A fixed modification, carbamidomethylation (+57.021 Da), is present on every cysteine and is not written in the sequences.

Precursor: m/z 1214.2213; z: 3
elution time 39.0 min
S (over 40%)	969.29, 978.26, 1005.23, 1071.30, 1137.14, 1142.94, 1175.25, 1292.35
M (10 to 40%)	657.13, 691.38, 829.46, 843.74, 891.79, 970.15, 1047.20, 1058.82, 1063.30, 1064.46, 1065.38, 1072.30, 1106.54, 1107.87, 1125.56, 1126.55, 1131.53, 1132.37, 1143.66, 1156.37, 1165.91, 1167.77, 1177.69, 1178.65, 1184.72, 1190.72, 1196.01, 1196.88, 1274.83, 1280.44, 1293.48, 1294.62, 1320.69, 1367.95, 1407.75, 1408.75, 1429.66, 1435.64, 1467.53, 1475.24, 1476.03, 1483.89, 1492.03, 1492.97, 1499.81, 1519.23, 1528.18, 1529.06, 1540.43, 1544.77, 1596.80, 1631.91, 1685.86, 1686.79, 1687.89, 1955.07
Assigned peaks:
691.38 → y6
1064.46 → y10
1177.69 → y11 +L
1407.75 → y13 +DD
1544.77 → y14 +H
1631.91 → y15 +S
1955.07 → y18 +PLL
978.26 → y18++
1071.30 → y19++ +W
1106.54 → y20++ +A
1175.25 → y21++ +H
1320.69 → y23++ +YQ
1435.64 → y25++ +TQ
1528.18 → y27++ +AN
1142.94 → y30+++ +SFH
1499.81 → b13
1685.86 → b14 +W
843.74 → b14++
1005.23 → b17++ +PLL
1475.24 → b26++
1178.65 → y11 M+1
1408.75 → y13 M+1
1686.79 → b14 M+1
Peptide: VDSFHANTQYQHAWPLLSHDDLGNSDQSNNTK picked at isotope +1
ID confidence: tentative, 60%
Other possibilities: VDSFHANTQ[+0.9840]YQHAWPLLSHDDLGNSDQSNNTK [doubtful, 10%]; VDSFHAN[+0.9840]TQYQHAWPLLSHDDLGNSDQSNNTK [doubtful, 10%]; VDSFHANTQYQ[+0.9840]HAWPLLSHDDLGNSDQSNNTK [doubtful, 5%]
Protein match: Uncharacterized protein (Tb11.02.3180, Q385L8) | Position in protein: 53-84

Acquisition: Organism: Trypanosoma brucei brucei TREU927. Sample conditions: strain: TREU927; material: affinity-purified mitoribosomal small subunit assembly intermediate. The protein sample was treated with trypsin for digestion. Instrument: LTQ Orbitrap Elite. Fragment masses are of low resolution, good to about 0.5 m/z.